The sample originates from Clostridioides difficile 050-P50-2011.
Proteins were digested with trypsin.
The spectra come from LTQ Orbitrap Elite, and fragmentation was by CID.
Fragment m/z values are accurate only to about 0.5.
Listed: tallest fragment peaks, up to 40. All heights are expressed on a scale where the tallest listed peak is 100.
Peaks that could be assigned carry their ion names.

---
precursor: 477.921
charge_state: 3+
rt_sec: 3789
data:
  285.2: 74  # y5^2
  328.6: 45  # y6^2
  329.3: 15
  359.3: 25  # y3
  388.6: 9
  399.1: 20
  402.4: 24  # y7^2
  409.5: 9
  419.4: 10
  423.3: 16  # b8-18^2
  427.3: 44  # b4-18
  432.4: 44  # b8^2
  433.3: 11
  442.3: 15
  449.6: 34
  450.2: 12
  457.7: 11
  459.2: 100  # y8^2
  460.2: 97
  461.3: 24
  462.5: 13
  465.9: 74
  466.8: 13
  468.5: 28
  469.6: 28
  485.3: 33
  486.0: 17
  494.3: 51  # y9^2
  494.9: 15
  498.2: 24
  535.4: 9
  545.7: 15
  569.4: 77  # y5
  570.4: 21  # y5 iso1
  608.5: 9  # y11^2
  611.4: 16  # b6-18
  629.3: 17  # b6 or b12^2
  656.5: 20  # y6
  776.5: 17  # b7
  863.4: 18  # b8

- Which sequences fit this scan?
  #1 ESEVALFSPISPR, 0.99

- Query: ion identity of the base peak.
  m/z 459.2, ion y8^2, the last 8 residues (LFSPISPR), charge 2+.

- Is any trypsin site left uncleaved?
  It has none.

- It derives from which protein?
  DUF4132 domain-containing protein (KRQ00_003468, A0A9P3WVS3), residues 1124 to 1136; the same sequence is also encoded elsewhere (other genes: 5).